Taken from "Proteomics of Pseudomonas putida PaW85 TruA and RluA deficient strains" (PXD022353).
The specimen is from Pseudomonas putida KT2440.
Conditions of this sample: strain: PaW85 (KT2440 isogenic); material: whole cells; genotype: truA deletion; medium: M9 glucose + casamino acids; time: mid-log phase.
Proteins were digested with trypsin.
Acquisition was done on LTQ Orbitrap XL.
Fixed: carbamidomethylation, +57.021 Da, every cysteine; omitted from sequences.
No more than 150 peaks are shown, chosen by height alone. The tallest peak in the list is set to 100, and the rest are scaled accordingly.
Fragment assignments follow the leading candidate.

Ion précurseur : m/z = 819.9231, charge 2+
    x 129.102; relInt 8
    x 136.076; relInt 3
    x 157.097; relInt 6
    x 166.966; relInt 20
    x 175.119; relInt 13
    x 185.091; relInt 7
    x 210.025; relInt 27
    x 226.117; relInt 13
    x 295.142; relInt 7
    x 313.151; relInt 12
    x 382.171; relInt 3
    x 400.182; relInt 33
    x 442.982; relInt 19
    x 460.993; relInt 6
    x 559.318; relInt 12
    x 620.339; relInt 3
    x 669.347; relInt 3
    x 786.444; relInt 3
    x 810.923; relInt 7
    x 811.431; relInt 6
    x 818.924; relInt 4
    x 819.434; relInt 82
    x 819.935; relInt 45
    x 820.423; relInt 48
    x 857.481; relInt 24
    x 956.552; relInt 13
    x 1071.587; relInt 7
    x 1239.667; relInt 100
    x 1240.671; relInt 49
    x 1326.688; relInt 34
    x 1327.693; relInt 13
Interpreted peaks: 175.119 y1 +R, 559.318 y5, 786.444 y7 +QV, 857.481 y8 +A, 956.552 y9 +V, 1071.587 y10 +D, 1239.667 y12 +PA, 620.339 y12++, 1326.688 y13 +S, 185.091 b2 +SP, 313.151 b3 +Q, 400.182 b4 +S, 295.142 b3-H2O, 382.171 b4-H2O, 157.097 a2, 810.923 parent-H2O++, 226.117 internal-PQ, 811.431 parent-H2O++ isotope, 1240.671 y12 isotope, 1327.693 y13 isotope
Putative peptide: SPQSPADVAQVGDLVR
Estimated probability: 0.99
Lower-ranked matches: none in contention
Protein match: Penicillin-binding protein 1A (mrcA, Q88CU6) | Location: 390-405 | Taxon: Pseudomonas putida | Observed mass: 1637.832 Da | Residues whose order the peaks leave open: S1-P2, P5-A6, Q10-V11, G12-V15